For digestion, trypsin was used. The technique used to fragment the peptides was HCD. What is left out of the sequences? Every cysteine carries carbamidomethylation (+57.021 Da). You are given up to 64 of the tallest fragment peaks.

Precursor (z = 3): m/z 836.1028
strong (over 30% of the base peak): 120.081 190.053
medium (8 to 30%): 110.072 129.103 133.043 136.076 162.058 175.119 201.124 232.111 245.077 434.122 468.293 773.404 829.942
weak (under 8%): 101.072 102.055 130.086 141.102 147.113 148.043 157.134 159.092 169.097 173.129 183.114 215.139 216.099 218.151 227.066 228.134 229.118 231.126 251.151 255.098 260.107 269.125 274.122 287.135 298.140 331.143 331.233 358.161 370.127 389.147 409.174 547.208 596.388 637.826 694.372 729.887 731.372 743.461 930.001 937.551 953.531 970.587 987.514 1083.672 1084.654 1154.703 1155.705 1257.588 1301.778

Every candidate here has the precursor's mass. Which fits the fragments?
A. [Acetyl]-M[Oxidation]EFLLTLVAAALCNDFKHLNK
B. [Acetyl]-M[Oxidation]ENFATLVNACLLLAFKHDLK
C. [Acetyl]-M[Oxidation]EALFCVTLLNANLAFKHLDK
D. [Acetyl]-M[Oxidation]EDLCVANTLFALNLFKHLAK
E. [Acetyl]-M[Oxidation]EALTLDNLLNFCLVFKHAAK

D: [Acetyl]-M[Oxidation]EDLCVANTLFALNLFKHLAK. The b and y ions that match come to 2 for A, 3 for B, 2 for C, 13 for D and 3 for E.

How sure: 99%
Annotated peaks: imm(E) 102.055, imm(H) 110.072, imm(F) 120.081, y1-18 129.103, y1-17 130.086, imm(C(cam)) 133.043, y1 147.113, a1 162.058, b1 190.053, y2-17 201.124, internal-TL 215.139, internal-NT 216.099, y2 218.151, internal-ED-18 227.066, internal-LN 228.134, internal-DL 229.118, internal-CV-28 232.111, internal-ED 245.077, internal-HL 251.151, b2-64 255.098, internal-CV 260.107, internal-ANT-18 269.125, internal-LC 274.122, internal-ANT 287.135, internal-CVA 331.143, y3 331.233, internal-EDL 358.161, b3-64 370.127, internal-DLC 389.147, b3 434.122, y4 468.293, b4 547.208, y5 596.388, y6 743.461, y8 970.587, y9 1083.672, y10 1154.703, y10 iso1 1155.705, y11 1301.778